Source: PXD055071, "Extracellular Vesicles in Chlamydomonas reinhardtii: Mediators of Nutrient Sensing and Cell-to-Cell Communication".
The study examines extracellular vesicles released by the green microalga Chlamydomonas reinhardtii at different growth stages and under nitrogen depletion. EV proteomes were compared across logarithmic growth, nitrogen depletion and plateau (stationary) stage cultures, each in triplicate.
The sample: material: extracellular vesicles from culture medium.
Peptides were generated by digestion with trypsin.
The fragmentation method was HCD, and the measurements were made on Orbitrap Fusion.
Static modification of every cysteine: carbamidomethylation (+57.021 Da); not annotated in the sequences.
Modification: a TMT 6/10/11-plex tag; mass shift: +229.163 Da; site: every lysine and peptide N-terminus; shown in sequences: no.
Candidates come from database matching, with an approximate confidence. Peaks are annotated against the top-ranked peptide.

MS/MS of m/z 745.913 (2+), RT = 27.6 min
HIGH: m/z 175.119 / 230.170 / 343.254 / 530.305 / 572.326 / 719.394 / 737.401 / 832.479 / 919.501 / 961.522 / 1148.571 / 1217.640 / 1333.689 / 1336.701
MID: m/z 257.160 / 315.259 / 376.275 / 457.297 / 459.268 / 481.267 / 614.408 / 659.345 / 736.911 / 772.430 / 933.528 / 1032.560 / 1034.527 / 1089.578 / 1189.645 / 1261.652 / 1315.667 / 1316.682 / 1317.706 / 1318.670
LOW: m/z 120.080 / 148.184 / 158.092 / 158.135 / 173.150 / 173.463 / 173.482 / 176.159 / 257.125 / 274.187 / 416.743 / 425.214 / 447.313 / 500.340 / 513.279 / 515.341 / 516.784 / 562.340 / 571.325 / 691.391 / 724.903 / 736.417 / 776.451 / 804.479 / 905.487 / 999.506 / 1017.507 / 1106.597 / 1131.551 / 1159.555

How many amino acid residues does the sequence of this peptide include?
A total of 11 residues.

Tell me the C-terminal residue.
Arginine, written R.

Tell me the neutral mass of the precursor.
It comes to 1489.811 Da, via (m/z − 1.00728) × 2.

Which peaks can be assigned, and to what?
y1 +R (175.12), y2 +V (274.19), y4 +GQ (459.27), y5 +A (530.31), y6 +E (659.35), y7 +L (772.43), y8 +F (919.50), y9 +D (1034.53), y10 +N (1148.57), b1 +L (343.25), b2 +N (457.30), b3 +D (572.33), b4 +F (719.39), b5 +L (832.48), b6 +E (961.52), b7 +A (1032.56), b8 +G (1089.58), b9 +Q (1217.64), y1-NH3 (158.09), y2-NH3 (257.16), y5-NH3 (513.28), y9-NH3 (1017.51), y10-NH3 (1131.55), a1 (315.26), a5 (804.48), a6 (933.53), a9 (1189.65), parent-H2O++ (736.91), parent-NH3++ (737.40), int AGQ (257.13), imm. F (120.08), cleaved tag (230.17)

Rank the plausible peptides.
LNDFLEAGQVR [high, 99%]

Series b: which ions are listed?
b1, b2, b3, b4, b5, b6, b7, b8 and b9.

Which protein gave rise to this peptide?
RNA helicase (CHLRE_01g021600v5, A0A2K3E652), residues 258 to 268.

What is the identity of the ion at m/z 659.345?
The signal at m/z 659.345 corresponds to y6, namely the last 6 residues (EAGQVR), charge 1+.